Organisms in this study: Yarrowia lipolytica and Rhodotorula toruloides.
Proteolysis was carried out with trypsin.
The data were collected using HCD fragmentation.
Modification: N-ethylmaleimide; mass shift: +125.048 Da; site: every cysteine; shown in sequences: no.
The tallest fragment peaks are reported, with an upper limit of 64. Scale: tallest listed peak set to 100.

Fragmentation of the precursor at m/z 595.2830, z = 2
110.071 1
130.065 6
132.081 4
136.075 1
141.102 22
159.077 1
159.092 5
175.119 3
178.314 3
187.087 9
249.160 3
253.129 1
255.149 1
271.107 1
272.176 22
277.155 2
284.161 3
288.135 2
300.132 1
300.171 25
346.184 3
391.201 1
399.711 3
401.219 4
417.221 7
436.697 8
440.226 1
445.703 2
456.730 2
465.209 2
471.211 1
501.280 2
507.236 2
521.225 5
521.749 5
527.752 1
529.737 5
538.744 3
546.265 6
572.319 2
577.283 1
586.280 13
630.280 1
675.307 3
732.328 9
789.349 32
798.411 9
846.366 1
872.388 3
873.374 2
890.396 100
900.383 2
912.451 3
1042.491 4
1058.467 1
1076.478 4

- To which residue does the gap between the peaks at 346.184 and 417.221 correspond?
  With a residue mass of 71.037, alanine (A) matches the gap of 71.037.

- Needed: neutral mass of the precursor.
  1188.551 Da, the result of (m/z minus 1.00728) times 2.

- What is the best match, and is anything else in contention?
  LWTGGEEAGNR (confidence 99%)

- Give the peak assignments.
  159.08 [int. TG] | 159.09 [imm W] | 175.12 [y1] | 272.18 [a2] | 288.14 [int. WT] | 300.17 [b2] | 346.18 [y3] | 401.22 [b3] | 417.22 [y4] | 436.70 [y9-H2O²⁺] | 440.23 [b4-H2O] | 445.70 [y9²⁺] | 529.74 [y10-H2O²⁺] | 538.74 [y10²⁺] | 546.27 [y5] | 586.28 [parent-H2O²⁺] | 675.31 [y6] | 732.33 [y7] | 789.35 [y8] | 872.39 [y9-H2O] | 873.37 [y9-NH3] | 890.40 [y9] | 1058.47 [y10-H2O] | 1076.48 [y10]

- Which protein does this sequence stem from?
  RHTO0S01e07800g1_1 (RHTO0S_01e07800g, A0A061AE58, Rhodotorula toruloides), residues 363 to 373; number of other genes with the same peptide: 1.